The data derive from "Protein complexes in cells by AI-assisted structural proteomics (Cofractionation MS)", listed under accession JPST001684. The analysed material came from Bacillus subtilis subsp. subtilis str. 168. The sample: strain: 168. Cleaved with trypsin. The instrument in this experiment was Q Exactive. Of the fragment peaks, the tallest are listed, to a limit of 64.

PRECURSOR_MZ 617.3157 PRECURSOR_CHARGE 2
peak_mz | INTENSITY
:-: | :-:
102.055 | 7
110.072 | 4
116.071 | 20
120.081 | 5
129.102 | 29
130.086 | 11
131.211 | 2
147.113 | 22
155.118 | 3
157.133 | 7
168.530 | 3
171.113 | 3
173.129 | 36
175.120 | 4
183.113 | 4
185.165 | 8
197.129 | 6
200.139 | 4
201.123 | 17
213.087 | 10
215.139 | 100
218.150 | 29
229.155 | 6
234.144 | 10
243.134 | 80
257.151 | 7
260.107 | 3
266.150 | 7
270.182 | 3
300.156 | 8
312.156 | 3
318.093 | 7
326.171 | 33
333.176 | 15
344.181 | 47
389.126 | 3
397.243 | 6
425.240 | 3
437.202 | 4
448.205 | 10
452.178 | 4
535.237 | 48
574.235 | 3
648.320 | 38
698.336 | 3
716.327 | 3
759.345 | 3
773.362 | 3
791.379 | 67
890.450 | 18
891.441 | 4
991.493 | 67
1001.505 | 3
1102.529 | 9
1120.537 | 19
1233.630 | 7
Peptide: IETVE[Methyl]ISDDAK
Estimated confidence: 90%
Modified residues: methylation on E5 | Molecular formula: C52H88N12O22 | Theoretical neutral mass: 1232.6136 Da | Mass error: +2.6 ppm | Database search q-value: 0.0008
Fragment ions: imm. E (102.055), y1-H2O (129.102), y1-NH3 (130.086), y1 (147.113), y2-H2O (200.139), y2-NH3 (201.123), a2 (215.139), y2 (218.150), int(E[Methyl]I-CO) (229.155), b2 (243.134), int(E[Methyl]I) (257.151), int(SDD) (318.093), b3-H2O (326.171), y3 (333.176), b3 (344.181), b4-H2O (425.240), y4 (448.205), y5 (535.237), y6 (648.320), y7-H2O (773.362), y7 (791.379), y8 (890.450), y9 (991.493), y10-H2O (1102.529), y10 (1120.537), prec (1233.630)